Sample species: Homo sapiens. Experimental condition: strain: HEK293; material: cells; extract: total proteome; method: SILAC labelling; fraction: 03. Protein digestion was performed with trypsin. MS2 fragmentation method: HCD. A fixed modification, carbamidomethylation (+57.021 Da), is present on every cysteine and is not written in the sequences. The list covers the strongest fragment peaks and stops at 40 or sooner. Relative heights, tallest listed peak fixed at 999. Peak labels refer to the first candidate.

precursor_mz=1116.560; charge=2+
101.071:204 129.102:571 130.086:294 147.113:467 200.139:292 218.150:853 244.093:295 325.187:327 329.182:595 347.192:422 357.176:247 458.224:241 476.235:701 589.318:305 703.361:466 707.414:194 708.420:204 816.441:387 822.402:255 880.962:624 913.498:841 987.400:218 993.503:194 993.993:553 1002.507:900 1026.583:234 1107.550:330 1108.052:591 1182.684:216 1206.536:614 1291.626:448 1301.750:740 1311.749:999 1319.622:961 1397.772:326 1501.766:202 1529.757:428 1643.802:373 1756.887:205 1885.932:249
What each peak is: 1319.622 (b11), 1002.507 (y17^2), 218.150 (y2), 913.498 (y8), 476.235 (y4), 880.962 (y15^2), 1206.536 (b10), 329.182 (a3), 1108.052 (precursor-NH3^2), 129.102 (y1-H2O), 993.993 (y17-NH3^2), 147.113 (y1), 703.361 (y6), 1291.626 (a11), 1529.757 (b13), 347.192 (y3), 816.441 (y7), 1643.802 (b14), 1107.550 (precursor-H2O^2), 325.187 (PLN internal), 1397.772 (y12), 589.318 (y5), 244.093 (DQ internal), 130.086 (y1-NH3), 200.139 (y2-H2O), 822.402 (b14^2), 1885.932 (b16), 357.176 (b3), 458.224 (y4-H2O), 1026.583 (y9), 1182.684 (y10), 1756.887 (b15), 101.071 (Q immonium), 1501.766 (a13), 993.503 (y17-H2O^2)
Plausible peptides:
- LDQDESFSQRLPLNIEEAK (prob. 99%)
Organism: Homo sapiens
Observed mass: 2231.105 Da